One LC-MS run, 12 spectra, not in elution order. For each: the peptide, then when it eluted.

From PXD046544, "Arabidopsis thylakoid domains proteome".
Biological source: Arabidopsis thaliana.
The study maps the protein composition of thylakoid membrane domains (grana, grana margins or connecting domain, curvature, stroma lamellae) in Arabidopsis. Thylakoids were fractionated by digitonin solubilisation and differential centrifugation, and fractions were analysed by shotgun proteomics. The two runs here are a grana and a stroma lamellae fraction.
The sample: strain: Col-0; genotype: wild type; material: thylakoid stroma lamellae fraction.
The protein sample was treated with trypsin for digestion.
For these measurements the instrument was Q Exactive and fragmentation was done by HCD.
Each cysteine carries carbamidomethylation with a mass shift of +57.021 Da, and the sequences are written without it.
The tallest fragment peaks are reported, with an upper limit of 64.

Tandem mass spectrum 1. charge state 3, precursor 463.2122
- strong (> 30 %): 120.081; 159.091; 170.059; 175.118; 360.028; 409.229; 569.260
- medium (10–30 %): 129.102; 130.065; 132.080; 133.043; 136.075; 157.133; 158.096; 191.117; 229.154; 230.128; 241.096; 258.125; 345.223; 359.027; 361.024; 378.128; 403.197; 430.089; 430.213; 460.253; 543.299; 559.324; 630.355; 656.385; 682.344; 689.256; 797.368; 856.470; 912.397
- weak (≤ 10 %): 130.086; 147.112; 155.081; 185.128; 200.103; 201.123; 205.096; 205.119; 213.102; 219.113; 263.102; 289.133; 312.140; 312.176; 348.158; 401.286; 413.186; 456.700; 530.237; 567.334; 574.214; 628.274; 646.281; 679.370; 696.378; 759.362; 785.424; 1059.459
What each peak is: 175.118 [y1 +R]; 312.176 [y2 +H]; 409.229 [y3 +P]; 205.119 [y3^2]; 569.260 [y4 +C]; 682.344 [y5 +L]; 797.368 [y6 +D]; 912.397 [y7 +D]; 456.700 [y7^2]; 1059.459 [y8 +F]; 530.237 [y8^2]; 258.125 [b2 +WA]; 230.128 [a2]; 191.117 [internal AF-CO]; 219.113 [internal AF]; 263.102 [internal FD]; 378.128 [internal FDD]; 120.081 [Imm-F]; 133.043 [Imm-C(cam)]; 159.091 [Imm-W]
Interpretation: WAAFDDLCPHR, 0.99
Likely also present: M[+15.9949]ISPSNIAVDIGR, charge 3, m/z 463.58; its peaks: 345.223 [y3]; 348.158 [b3]; 460.253 [y4]; 630.355 [y6]; 646.281 [b6]
Retention time: 34.4 min

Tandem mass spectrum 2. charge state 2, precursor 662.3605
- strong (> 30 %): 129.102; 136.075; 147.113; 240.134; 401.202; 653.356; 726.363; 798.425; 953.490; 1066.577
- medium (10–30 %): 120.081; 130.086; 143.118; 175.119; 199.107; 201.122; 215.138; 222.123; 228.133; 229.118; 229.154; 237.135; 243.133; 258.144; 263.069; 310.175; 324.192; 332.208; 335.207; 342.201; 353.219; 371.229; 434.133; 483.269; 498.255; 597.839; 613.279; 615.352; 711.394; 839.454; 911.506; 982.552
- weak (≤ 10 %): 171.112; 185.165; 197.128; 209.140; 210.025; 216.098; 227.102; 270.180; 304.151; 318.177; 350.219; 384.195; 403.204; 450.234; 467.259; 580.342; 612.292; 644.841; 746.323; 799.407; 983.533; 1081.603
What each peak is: 147.113 [y1 +K]; 310.175 [y2 +Y]; 498.255 [y4 +ST]; 613.279 [y5 +D]; 726.363 [y6 +I]; 839.454 [y7 +L]; 953.490 [y8 +N]; 1066.577 [y9 +L]; 597.839 [y10^2 +K]; 258.144 [b2 +EK]; 371.229 [b3 +L]; 129.102 [y1-H2O]; 130.086 [y1-NH3]; 240.134 [b2-H2O]; 353.219 [b3-H2O]; 467.259 [b4-H2O]; 580.342 [b5-H2O]; 653.356 [prec-H2O^2]; 342.201 [internal LID]; 136.075 [Imm-Y]
Interpretation: EKLNLIDSTYK, 0.99
Retention time: 26.4 min

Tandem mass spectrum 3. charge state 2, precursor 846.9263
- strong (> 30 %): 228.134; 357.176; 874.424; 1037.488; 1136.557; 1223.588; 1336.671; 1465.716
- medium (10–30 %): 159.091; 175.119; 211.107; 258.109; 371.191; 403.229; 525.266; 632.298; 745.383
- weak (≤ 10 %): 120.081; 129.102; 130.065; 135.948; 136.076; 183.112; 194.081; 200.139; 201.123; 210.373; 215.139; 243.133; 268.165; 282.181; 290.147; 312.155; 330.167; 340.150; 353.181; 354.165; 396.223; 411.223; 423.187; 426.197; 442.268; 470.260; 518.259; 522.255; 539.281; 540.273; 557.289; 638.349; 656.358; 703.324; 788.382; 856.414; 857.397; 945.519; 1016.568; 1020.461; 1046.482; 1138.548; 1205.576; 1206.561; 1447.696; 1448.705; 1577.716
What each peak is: 175.119 [y1 +R]; 290.147 [y2 +D]; 403.229 [y3 +L]; 518.259 [y4 +D]; 632.298 [y5 +N]; 745.383 [y6 +I]; 874.424 [y7 +E]; 1037.488 [y8 +Y]; 1136.557 [y9 +V]; 1223.588 [y10 +S]; 1336.671 [y11 +L]; 1465.716 [y12 +E]; 228.134 [b2 +VQ]; 357.176 [b3 +E]; 470.260 [b4 +L]; 557.289 [b5 +S]; 656.358 [b6 +V]; 856.414 [y7-H2O]; 857.397 [y7-NH3]; 1020.461 [y8-NH3]; 1205.576 [y10-H2O]; 1206.561 [y10-NH3]; 1447.696 [y12-H2O]; 788.382 [y13-H2O^2]; 211.107 [b2-NH3]; 340.150 [b3-NH3]; 539.281 [b5-H2O]; 638.349 [b6-H2O]; 200.139 [a2]; 442.268 [a4]; 183.112 [internal LS-H2O]; 201.123 [internal LS]; 215.139 [internal EL-CO]; 243.133 [internal EL]; 258.109 [internal QE]; 312.155 [internal ELS-H2O]; 330.167 [internal ELS]; 353.181 [internal QEL-H2O]; 371.191 [internal QEL]; 136.076 [Imm-Y]; 1448.705 [y12-H2O isotope]
Interpretation: VQELSVYEINDLDR, 0.99
Retention time: 38.2 min

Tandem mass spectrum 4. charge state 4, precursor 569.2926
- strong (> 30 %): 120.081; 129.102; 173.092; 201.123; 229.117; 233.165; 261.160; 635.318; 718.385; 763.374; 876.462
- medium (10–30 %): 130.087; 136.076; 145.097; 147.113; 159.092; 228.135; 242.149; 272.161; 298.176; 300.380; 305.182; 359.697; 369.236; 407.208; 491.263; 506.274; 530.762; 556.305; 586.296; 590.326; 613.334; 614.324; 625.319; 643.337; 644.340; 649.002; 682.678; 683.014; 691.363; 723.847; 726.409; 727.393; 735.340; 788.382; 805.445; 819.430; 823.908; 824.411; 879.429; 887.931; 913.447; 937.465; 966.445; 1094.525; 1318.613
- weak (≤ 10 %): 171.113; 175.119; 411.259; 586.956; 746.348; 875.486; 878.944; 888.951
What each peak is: 147.113 [y1 +K]; 305.182 [y3 +GT]; 491.263 [y4 +W]; 590.326 [y5 +V]; 727.393 [y6 +H]; 913.447 [y8 +GE]; 530.762 [y9^2 +F]; 1318.613 [y11 +EE]; 723.847 [y12^2 +K]; 823.908 [y14^2 +SL]; 887.931 [y15^2 +Q]; 937.465 [y16^2 +V]; 625.319 [y16^3]; 649.002 [y17^3 +A]; 682.678 [y18^3 +T]; 229.117 [b2 +VE]; 129.102 [y1-H2O]; 130.087 [y1-NH3]; 878.944 [y15-H2O^2]; 879.429 [y15-NH3^2]; 201.123 [a2]; 272.161 [internal TAV]; 120.081 [Imm-F]; 159.092 [Imm-W]; 683.014 [y18^3 isotope]; 824.411 [y14^2 isotope]
Interpretation: VETAVQSLKEEFGEHVWGTK, 0.99
Retention time: 41.4 min

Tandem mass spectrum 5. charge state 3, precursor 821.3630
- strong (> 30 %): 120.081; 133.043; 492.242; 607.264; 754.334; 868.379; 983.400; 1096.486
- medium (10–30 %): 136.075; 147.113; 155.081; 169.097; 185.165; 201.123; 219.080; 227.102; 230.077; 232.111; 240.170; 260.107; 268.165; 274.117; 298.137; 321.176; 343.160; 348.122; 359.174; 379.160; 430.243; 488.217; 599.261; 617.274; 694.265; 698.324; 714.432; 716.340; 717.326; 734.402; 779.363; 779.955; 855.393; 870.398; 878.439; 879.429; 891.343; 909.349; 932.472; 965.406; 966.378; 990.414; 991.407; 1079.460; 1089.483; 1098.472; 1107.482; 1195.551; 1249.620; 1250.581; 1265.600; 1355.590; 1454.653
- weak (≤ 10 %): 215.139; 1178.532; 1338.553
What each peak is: 147.113 [y1 +K]; 321.176 [y3 +SS]; 492.242 [y5 +GN]; 607.264 [y6 +D]; 754.334 [y7 +F]; 868.379 [y8 +N]; 983.400 [y9 +D]; 1096.486 [y10 +L]; 1195.551 [y11 +V]; 1355.590 [y12 +C]; 1454.653 [y13 +V]; 379.160 [b4]; 694.265 [b7 +DAE]; 909.349 [b9 +NT]; 1107.482 [b11 +VV]; 965.406 [y9-H2O]; 966.378 [y9-NH3]; 1079.460 [y10-NH3]; 1178.532 [y11-NH3]; 1338.553 [y12-NH3]; 274.117 [b3-H2O]; 891.343 [b9-H2O]; 990.414 [b10-H2O]; 991.407 [b10-NH3]; 1089.483 [b11-H2O]; 201.123 [internal TV]; 230.077 [internal DN]; 232.111 [internal VC-CO]; 260.107 [internal VC]; 343.160 [internal LDN]; 359.174 [internal VVC]; 488.217 [internal CVLD]; 120.081 [Imm-F]; 133.043 [Imm-C(cam)]
Interpretation: GSFSDAENTVVCVLDNFDGNSSK, 0.99
Retention time: 57.0 min

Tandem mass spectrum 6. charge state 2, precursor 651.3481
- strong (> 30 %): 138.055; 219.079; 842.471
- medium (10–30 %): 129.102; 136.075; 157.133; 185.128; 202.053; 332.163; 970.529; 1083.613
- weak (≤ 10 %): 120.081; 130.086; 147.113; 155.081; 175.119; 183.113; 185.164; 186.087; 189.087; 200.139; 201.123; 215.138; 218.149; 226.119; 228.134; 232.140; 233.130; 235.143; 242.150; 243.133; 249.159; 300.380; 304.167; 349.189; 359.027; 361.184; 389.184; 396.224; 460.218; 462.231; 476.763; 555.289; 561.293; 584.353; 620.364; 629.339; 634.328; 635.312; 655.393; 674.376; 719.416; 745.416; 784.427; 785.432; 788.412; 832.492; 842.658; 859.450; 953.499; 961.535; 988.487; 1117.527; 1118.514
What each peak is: 175.119 [y1 +R]; 232.140 [y2 +G]; 361.184 [y3 +E]; 462.231 [y4 +T]; 561.293 [y5 +V]; 674.376 [y6 +L]; 745.416 [y7 +A]; 842.471 [y8 +P]; 970.529 [y9 +Q]; 1083.613 [y10 +I]; 219.079 [b2 +AM[+15.9949]]; 332.163 [b3 +I]; 460.218 [b4 +Q]; 953.499 [y9-NH3]; 476.763 [y9-H2O^2]; 155.081 [b2-CH4SO]; 396.224 [b4-CH4SO]; 304.167 [a3]; 157.133 [internal AL-CO]; 183.113 [internal VT-H2O]; 185.128 [internal AL]; 201.123 [internal VT]; 226.119 [internal QP]; 242.150 [internal IQ]; 389.184 [internal M[+15.9949]IQ]
Interpretation: AM[+15.9949]IQPALVTEGR, 0.99
Retention time: 24.6 min

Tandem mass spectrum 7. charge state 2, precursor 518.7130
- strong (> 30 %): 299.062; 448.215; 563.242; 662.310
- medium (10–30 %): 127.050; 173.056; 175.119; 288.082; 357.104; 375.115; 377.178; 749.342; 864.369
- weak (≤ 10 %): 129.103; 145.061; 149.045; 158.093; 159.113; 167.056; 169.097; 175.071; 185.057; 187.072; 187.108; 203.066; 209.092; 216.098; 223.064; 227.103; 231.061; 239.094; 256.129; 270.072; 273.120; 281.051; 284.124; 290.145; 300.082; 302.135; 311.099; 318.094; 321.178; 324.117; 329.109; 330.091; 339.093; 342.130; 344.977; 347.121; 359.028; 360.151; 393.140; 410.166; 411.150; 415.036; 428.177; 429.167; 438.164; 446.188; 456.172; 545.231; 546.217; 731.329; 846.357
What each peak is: 175.119 [y1 +R]; 290.145 [y2 +D]; 377.178 [y3 +S]; 448.215 [y4 +A]; 563.242 [y5 +D]; 662.310 [y6 +V]; 749.342 [y7 +S]; 864.369 [y8 +D]; 173.056 [b2 +GD]; 288.082 [b3 +D]; 375.115 [b4 +S]; 158.093 [y1-NH3]; 273.120 [y2-NH3]; 360.151 [y3-NH3]; 545.231 [y5-H2O]; 546.217 [y5-NH3]; 731.329 [y7-H2O]; 846.357 [y8-H2O]; 270.072 [b3-H2O]; 357.104 [b4-H2O]; 456.172 [b5-H2O]; 145.061 [a2]; 347.121 [a4]; 159.113 [internal SV-CO]; 169.097 [internal SV-H2O]; 175.071 [internal DS-CO]; 185.057 [internal DS-H2O]; 187.072 [internal DA]; 187.108 [internal SV]; 203.066 [internal DS]; 231.061 [internal DD]; 284.124 [internal DSV-H2O]; 300.082 [internal DDS-H2O]; 302.135 [internal DSV]; 318.094 [internal DDS]
Interpretation: GDDSVDASDR, 0.99
Retention time: 7.9 min

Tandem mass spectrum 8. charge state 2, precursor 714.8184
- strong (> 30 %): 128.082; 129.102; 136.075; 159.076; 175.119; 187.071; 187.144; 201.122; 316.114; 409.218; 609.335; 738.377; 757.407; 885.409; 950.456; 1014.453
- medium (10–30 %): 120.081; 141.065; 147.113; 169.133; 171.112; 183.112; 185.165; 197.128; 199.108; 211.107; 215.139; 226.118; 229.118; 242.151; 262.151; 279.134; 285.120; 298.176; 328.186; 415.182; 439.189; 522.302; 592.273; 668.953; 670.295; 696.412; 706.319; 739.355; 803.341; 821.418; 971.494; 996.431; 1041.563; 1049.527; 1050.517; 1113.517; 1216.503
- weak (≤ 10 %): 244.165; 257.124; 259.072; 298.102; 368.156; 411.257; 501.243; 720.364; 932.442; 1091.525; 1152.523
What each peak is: 175.119 [y1 +R]; 262.151 [y2 +S]; 409.218 [y3 +F]; 522.302 [y4 +L]; 609.335 [y5 +S]; 738.377 [y6 +E]; 885.409 [y7 +M[+15.9949]]; 1014.453 [y8 +E]; 1113.517 [y9 +V]; 187.071 [b2 +GE]; 316.114 [b3 +E]; 415.182 [b4 +V]; 720.364 [y6-H2O]; 821.418 [y7-CH4SO]; 950.456 [y8-CH4SO]; 1049.527 [y9-CH4SO]; 298.102 [b3-H2O]; 159.076 [a2]; 183.112 [internal SL-H2O]; 201.122 [internal SL]; 211.107 [internal EV-H2O]; 229.118 [internal EV]; 120.081 [Imm-F]
Interpretation: GEEVEM[+15.9949]ESLFSR, 0.99
Retention time: 28.7 min

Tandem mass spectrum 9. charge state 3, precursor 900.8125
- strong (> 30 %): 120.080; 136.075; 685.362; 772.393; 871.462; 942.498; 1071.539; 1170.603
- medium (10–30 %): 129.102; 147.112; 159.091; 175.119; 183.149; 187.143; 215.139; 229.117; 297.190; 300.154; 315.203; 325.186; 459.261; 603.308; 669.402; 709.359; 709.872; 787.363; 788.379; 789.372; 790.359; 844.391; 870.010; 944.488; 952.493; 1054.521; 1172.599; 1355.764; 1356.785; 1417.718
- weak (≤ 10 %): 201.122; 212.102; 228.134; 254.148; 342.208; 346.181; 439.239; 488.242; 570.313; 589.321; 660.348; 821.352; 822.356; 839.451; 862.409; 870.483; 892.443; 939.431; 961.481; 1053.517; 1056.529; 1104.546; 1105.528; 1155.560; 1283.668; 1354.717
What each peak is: 175.119 [y1 +R]; 346.181 [y3 +GN]; 459.261 [y4 +L]; 685.362 [y6 +PE]; 772.393 [y7 +S]; 871.462 [y8 +V]; 942.498 [y9 +A]; 1071.539 [y10 +E]; 1170.603 [y11 +V]; 1354.717 [y13 +AI]; 870.483 [y17^2]; 342.208 [b3 +VNK]; 669.402 [b6 +VDL]; 961.481 [b8 +YE]; 1417.718 [b13]; 709.359 [b13^2]; 1053.517 [y10-H2O]; 1054.521 [y10-NH3]; 325.186 [b3-NH3]; 944.488 [b8-NH3]; 187.143 [internal TI-CO]; 201.122 [internal DL-CO]; 215.139 [internal TI]; 229.117 [internal DL]; 300.154 [internal VEA]; 136.075 [Imm-Y]
Interpretation: VNKVDLYENGTIAIVEAVSPELGNR, 0.99
Retention time: 49.9 min

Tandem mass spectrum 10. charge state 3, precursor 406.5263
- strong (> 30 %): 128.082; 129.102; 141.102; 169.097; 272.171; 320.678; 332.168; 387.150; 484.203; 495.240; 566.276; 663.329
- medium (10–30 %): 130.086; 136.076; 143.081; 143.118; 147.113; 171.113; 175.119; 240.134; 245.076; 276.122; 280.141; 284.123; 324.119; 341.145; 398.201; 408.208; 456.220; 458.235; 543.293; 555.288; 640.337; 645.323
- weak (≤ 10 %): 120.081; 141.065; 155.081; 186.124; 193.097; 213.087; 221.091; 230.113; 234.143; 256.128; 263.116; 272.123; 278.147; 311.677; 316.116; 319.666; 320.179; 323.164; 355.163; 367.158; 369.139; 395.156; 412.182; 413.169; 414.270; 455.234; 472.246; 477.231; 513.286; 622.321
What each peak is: 147.113 [y1 +K]; 234.143 [y2 +S]; 408.208 [y4 +SS]; 495.240 [y5 +S]; 566.276 [y6 +A]; 663.329 [y7 +P]; 332.168 [y7^2]; 143.081 [b2 +AA]; 272.123 [b3 +E]; 387.150 [b4 +D]; 484.203 [b5 +P]; 129.102 [y1-H2O]; 130.086 [y1-NH3]; 477.231 [y5-H2O]; 645.323 [y7-H2O]; 323.164 [y7-H2O^2]; 369.139 [b4-H2O]; 141.102 [internal PA-CO]; 169.097 [internal PA]; 213.087 [internal DP]; 240.134 [internal APA]; 245.076 [internal ED]; 256.128 [internal PAS]; 284.123 [internal DPA]; 316.116 [internal AED]; 413.169 [internal AEDP]
Interpretation: AAEDPAPASSSSK, 0.99
Retention time: 7.6 min

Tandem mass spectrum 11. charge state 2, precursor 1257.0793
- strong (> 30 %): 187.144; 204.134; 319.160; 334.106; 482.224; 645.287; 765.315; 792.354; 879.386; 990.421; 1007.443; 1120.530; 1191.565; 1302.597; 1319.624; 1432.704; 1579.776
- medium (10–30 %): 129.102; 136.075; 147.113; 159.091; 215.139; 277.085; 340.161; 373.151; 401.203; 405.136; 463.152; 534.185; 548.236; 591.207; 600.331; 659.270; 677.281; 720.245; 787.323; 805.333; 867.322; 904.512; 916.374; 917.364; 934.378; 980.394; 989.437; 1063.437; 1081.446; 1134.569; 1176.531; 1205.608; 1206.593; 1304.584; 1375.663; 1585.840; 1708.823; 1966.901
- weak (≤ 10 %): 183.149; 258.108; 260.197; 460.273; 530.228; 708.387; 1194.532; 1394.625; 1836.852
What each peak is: 147.113 [y1 +K]; 204.134 [y2 +G]; 319.160 [y3 +D]; 482.224 [y4 +Y]; 645.287 [y5 +Y]; 792.354 [y6 +F]; 879.386 [y7 +S]; 1007.443 [y8 +Q]; 1120.530 [y9 +L]; 1191.565 [y10 +A]; 1319.624 [y11 +Q]; 1432.704 [y12 +L]; 1579.776 [y13 +F]; 1708.823 [y14 +E]; 215.139 [b2 +TI]; 401.203 [b4 +GE]; 548.236 [b5 +M[+15.9949]]; 677.281 [b6 +E]; 805.333 [b7 +Q]; 934.378 [b8 +E]; 1081.446 [b9 +F]; 1194.532 [b10 +L]; 129.102 [y1-H2O]; 989.437 [y8-H2O]; 990.421 [y8-NH3]; 1302.597 [y11-NH3]; 530.228 [b5-H2O]; 659.270 [b6-H2O]; 787.323 [b7-H2O]; 916.374 [b8-H2O]; 1063.437 [b9-H2O]; 1176.531 [b10-H2O]; 1304.584 [b11-H2O]; 187.144 [a2]; 258.108 [internal EQ]; 277.085 [internal EM[+15.9949]]; 334.106 [internal GEM[+15.9949]]; 463.152 [internal GEM[+15.9949]E]; 534.185 [internal EM[+15.9949]EQ]; 136.075 [Imm-Y]
Interpretation: TIGEM[+15.9949]EQEFLQALQSFYYDGK, 0.99
Retention time: 62.1 min

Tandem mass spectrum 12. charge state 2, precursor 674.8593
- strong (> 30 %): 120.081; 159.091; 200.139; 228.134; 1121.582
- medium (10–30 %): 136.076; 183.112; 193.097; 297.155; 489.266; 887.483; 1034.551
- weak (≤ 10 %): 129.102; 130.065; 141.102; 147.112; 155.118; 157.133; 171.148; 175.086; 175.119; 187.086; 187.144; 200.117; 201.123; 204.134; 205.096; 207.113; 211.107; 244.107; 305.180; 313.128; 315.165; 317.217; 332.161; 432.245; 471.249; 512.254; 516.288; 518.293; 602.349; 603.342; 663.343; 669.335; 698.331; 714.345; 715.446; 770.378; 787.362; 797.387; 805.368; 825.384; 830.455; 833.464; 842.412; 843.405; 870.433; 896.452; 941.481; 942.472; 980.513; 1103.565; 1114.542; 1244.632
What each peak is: 147.112 [y1 +K]; 204.134 [y2 +G]; 317.217 [y3 +L]; 432.245 [y4 +D]; 489.266 [y5 +G]; 602.349 [y6 +L]; 830.455 [y8 +DL]; 887.483 [y9 +G]; 1034.551 [y10 +F]; 1121.582 [y11 +S]; 228.134 [b2 +NI]; 315.165 [b3 +S]; 129.102 [y1-H2O]; 1103.565 [y11-H2O]; 211.107 [b2-NH3]; 297.155 [b3-H2O]; 200.139 [a2]; 183.112 [internal IS-H2O]; 201.123 [internal IS]; 205.096 [internal FG]; 120.081 [Imm-F]
Interpretation: NISFGDLLGDLGK, 0.99
Retention time: 53.1 min